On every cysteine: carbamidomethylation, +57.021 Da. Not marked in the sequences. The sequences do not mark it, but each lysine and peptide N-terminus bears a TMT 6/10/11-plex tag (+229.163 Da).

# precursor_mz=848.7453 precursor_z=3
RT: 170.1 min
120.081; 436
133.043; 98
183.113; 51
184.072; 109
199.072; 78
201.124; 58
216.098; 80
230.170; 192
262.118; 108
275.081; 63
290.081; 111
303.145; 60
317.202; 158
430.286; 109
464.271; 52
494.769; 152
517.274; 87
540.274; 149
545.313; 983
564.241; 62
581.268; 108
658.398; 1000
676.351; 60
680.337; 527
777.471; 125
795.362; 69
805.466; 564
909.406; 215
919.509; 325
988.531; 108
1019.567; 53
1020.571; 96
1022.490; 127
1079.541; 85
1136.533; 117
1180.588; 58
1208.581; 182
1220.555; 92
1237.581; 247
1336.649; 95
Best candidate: SLDLFNCEVTNLNDYRENV (0.99)
Modified residues: only the fixed ones
Chemical formula: C106[13C]4H171N28[15N]O38S
Theoretical neutral mass: 2543.2165 Da
Protein match: Acidic leucine-rich nuclear phosphoprotein 32 family member A (ANP32A, P39687)
Peptide ends: one end was not made by the enzyme
Peak annotations: 517.274 y(4), 680.337 y(5), 795.362 y(6), 909.406 y(7), 1022.490 y(8), 1136.533 y(9), 1237.581 y(10), 1336.649 y(11), 317.202 b(1), 430.286 b(2), 545.313 b(3), 658.398 b(4), 805.466 b(5), 919.509 b(6), 1079.541 b(7), 1208.581 b(8), 1220.555 y(10)-NH3, 777.471 a(5), 1180.588 a(8), 183.113 internal-VT-H2O, 201.124 internal-VT, 216.098 internal-TN, 262.118 internal-FN, 275.081 internal-NC, 290.081 internal-CE, 564.241 internal-DYRE, 120.081 imm. F, 133.043 imm. C(cam), 230.170 intact tag

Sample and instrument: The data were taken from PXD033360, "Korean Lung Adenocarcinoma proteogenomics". Biological source: Homo sapiens. Conditions of this sample: material: lung tissue; clinical group: never-smoker lung adenocarcinoma without EGFR or ALK alteration; extract: tryptic peptides, high-pH reversed-phase fraction, global proteome; fraction: 14. The peptides come from proteins digested with trypsin. MS instrument: Q Exactive | fragmentation: HCD.